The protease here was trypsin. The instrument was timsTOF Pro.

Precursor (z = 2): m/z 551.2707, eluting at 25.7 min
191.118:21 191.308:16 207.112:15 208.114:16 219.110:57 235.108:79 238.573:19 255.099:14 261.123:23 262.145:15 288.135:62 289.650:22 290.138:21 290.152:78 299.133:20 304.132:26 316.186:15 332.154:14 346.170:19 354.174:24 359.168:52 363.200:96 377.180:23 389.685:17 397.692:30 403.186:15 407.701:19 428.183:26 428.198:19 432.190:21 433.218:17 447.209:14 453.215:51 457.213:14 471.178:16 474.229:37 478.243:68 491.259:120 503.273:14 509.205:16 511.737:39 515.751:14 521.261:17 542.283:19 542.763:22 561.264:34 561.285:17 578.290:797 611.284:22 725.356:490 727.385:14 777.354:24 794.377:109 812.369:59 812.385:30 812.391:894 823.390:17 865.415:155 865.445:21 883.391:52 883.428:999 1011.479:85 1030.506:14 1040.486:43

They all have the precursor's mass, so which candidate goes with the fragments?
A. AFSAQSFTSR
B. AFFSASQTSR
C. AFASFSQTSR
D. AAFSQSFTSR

Choice C, AFASFSQTSR. Number of matched b and y ions: 7 for A, 10 for B, 13 for C and 7 for D.

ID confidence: confident, 99%
Explained peaks: 883.428: y8, 812.391: y7, 578.290: y5, 725.356: y6, 865.415: y8-18, 491.259: y4, 794.377: y7-18, 363.200: y3, 235.108: int SF, 290.152: b3, 219.110: b2, 359.168: b4-18, 453.215: int FASF, 474.229: y4-17, 561.264: y5-17, 397.692: y7-18(2+), 354.174: y6-18(2+), 377.180: b4, 542.763: prec-17(2+), 289.650: y5(2+), 611.284: b6, 191.118: a2, 346.170: y3-17, 433.218: y8-18(2+), 207.112: int SF-28, 515.751: y9(2+), 1030.506: y9